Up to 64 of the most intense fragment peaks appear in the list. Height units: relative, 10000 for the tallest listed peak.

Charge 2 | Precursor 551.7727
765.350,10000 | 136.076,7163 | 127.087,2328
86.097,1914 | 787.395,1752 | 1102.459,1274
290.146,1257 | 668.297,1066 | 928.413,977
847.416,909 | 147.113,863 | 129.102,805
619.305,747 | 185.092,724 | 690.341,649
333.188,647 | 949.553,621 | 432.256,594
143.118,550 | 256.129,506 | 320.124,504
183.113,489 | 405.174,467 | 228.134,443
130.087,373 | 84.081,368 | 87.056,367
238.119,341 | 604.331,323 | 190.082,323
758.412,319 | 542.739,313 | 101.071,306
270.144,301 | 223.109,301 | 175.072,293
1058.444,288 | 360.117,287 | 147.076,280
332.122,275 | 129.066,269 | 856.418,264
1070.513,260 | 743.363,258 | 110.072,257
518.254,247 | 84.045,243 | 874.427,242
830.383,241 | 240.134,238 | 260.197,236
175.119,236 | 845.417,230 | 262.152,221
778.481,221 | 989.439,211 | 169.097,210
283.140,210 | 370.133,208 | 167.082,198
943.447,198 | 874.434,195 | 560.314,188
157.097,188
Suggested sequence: (+27.99)-VGANENTEIK
Posterior probability: 0.70
Precursor neutral mass: 1101.531 Da
Annotated peaks: imm. E-H2O 84.045; imm. K-NH3 84.081; imm. L/I 86.097; imm. N 87.056; y1-H2O 129.102; y1-NH3 130.087; y1 147.113; a2 157.097; b2-H2O 167.082; b2 185.092; a3 228.134; b3-H2O 238.119; b3 256.129; y2 260.197; y5 604.331; y7-NH3 830.383; y7 847.416

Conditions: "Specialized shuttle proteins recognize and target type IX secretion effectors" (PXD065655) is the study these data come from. Sample from Flavobacterium johnsoniae. Experimental condition: strain: CJ1827 (streptomycin-resistant derivative of ATCC 17061); material: cell lysate; medium: Casitone Yeast Extract (CYE); extract: anti-GFP co-immunoprecipitation after DSSO cross-linking. Proteins were digested with trypsin. Spectrometer: Q Exactive Plus. The software merged each recognised isotope cluster into one peak at charge 1.